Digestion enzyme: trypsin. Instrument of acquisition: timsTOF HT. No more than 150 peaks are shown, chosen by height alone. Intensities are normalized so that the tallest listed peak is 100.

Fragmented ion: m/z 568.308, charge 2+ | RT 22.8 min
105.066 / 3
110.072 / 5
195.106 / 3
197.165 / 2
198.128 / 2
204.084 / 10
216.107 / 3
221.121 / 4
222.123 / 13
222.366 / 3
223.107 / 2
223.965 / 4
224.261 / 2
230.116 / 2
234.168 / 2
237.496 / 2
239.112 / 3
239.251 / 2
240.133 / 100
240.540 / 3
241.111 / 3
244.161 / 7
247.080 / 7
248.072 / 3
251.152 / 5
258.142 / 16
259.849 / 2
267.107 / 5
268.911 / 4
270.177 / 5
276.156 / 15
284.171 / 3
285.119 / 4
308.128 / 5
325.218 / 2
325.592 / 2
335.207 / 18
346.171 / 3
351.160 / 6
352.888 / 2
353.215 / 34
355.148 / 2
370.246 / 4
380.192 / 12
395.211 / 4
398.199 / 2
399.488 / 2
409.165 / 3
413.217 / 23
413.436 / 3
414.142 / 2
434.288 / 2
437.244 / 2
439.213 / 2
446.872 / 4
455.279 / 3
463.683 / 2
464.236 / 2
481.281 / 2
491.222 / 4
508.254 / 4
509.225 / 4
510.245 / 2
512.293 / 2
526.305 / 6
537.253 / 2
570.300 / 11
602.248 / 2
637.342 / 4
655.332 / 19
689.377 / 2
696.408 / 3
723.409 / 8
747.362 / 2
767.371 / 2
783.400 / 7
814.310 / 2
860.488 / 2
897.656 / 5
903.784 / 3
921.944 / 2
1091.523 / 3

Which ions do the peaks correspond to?
276.156 → y2 +EK
413.217 → y3 +H
526.305 → y4 +L
655.332 → y5 +E
783.400 → y6 +Q
240.133 → b2 +(pyro)-QK
353.215 → b3 +L
481.281 → b4 +Q
723.409 → b6 +EL
258.142 → y2-H2O
395.211 → y3-H2O
637.342 → y5-H2O
222.123 → b2-H2O
223.107 → b2-NH3
335.207 → b3-H2O
325.218 → a3
251.152 → int. LH
267.107 → int. HE
370.246 → int. KLQ
380.192 → int. ELH
508.254 → int. QELH
110.072 → imm. H

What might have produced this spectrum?
(pyro)-QKLQELHEK (0.99)